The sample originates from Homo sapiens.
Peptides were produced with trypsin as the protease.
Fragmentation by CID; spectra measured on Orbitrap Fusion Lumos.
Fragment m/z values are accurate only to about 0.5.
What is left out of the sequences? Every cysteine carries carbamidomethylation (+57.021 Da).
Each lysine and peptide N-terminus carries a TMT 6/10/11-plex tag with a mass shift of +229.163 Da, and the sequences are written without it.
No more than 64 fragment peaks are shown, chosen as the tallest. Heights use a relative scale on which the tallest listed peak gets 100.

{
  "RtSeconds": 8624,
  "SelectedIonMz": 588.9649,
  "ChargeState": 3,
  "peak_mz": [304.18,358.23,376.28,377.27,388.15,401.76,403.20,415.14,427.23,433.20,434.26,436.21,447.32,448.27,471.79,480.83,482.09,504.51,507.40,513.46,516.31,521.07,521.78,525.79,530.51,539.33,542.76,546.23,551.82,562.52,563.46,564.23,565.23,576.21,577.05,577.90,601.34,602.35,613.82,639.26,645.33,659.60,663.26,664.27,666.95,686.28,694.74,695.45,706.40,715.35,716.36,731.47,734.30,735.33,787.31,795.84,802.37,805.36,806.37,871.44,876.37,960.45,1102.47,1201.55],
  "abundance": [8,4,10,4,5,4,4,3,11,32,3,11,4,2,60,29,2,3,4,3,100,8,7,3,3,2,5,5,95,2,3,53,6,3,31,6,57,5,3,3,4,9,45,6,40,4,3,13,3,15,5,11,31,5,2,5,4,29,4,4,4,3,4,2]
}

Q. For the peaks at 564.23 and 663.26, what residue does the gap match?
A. The residue matching the gap of 99.03 is valine (V), residue mass 99.07.

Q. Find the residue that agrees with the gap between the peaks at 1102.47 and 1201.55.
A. Between the peaks lies a gap of 99.08, matching valine (V), for which the residue mass is 99.07.

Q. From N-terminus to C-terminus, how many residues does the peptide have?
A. 14 amino acid residues.

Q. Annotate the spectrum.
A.
| m/z | ion |
|---|---|
| 304.18 | y2 +ER |
| 433.20 | y3 +E |
| 564.23 | y4 +M |
| 663.26 | y5 +V |
| 734.30 | y6 +A |
| 805.36 | y7 +A |
| 403.20 | y7^2 |
| 876.37 | y8 +A |
| 525.79 | y10^2 +SS |
| 715.35 | b4 |
| 802.37 | b5 +S |
| 960.45 | b7 +SA |
| 480.83 | b7^2 |
| 516.31 | b8^2 +A |
| 1102.47 | b9 +A |
| 551.82 | b9^2 |
| 1201.55 | b10 +V |
| 601.34 | b10^2 |
| 666.95 | b11^2 +M |
| 731.47 | b12^2 +E |
| 795.84 | b13^2 +E |
| 415.14 | y3-18 |
| 546.23 | y4-18 |
| 645.33 | y5-18 |
| 871.44 | b6-18 |
| 471.79 | b7-18^2 |
| 434.26 | y3 isotope |
| 565.23 | y4 isotope |
| 664.27 | y5 isotope |
| 735.33 | y6 isotope |
| 806.37 | y7 isotope |

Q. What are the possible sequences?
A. DWALSSAAAVMEER
Posterior probability: 0.99
Competing matches: none